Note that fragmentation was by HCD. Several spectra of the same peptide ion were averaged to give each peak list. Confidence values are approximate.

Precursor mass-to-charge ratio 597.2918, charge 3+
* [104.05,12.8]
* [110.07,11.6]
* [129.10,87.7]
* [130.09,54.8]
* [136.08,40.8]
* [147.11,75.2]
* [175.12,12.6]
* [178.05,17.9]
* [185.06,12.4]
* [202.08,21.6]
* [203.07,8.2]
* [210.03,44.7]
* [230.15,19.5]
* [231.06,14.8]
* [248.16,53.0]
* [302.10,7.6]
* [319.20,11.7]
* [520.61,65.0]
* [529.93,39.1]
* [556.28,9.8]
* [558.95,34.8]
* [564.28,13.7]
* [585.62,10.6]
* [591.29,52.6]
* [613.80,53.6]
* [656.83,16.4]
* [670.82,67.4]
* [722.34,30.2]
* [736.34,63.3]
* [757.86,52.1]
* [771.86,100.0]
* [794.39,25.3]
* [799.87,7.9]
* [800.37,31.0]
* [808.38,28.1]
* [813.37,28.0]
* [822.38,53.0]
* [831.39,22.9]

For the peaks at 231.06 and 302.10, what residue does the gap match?
The difference is 71.04, which corresponds to alanine (A), residue mass 71.04.

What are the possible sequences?
DDAARANQRLDNMATK (confidence 0.99)

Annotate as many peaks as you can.
y1 = 147.11; y2 = 248.16; y3 = 319.20; y5 = 564.28; y14 3+ = 520.61; y15 3+ = 558.95; b2 = 231.06; b3 = 302.10; b10 2+ = 556.28; b11 2+ = 613.80; b12 2+ = 670.82; b13 2+ = 736.34; b14 2+ = 771.86; b15 2+ = 822.38; y1-H2O = 129.10; y1-NH3 = 130.09; y2-H2O = 230.15; b15-H2O 2+ = 813.37; a2 = 203.07; precursor-H2O 3+ = 591.29; imm. M = 104.05